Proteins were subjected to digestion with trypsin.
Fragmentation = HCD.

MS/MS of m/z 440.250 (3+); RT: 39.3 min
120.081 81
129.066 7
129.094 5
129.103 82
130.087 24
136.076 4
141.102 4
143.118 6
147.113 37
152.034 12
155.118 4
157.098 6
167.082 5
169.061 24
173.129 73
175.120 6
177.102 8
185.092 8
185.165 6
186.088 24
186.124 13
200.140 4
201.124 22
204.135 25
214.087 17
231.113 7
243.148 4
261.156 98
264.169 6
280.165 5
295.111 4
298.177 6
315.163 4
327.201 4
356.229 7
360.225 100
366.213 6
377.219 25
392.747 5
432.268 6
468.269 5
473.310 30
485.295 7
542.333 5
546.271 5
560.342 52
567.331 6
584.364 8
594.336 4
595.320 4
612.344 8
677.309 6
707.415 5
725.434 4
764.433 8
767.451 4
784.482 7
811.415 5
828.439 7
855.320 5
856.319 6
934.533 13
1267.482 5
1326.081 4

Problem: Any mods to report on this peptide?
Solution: Negative.

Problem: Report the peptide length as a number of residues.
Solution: 14 residues.

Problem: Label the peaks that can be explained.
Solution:
immonium F	120.081
y1-18	129.103
y1-17	130.087
y1	147.113
int. VG	157.098
b2-17	169.061
int. SI-28	173.129
b2	186.088
y2-18	186.124
int. AK	200.140
int. SI	201.124
y2	204.135
y3-18	243.148
y3	261.156
int. IVGG	327.201
int. KGLG	356.229
y4	360.225
y5	473.310
y6-18	542.333
y6	560.342
b7-18	594.336
b7-17	595.320
b7	612.344
y7	707.415
y8	764.433
b9-18	828.439
y10	934.533

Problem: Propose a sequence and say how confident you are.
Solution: {"GQAKGLGFSIVGGK": "90%"}

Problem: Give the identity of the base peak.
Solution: The m/z 360.225 peak is y4, meaning the last 4 residues (VGGK), charge 1+.

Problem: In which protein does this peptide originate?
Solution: Pro-interleukin-16 (IL16, Q14005), residues 222 to 235.

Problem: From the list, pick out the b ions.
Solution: b2 and b7.

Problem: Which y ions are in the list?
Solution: y1, y2, y3, y4, y5, y6, y7, y8 and y10.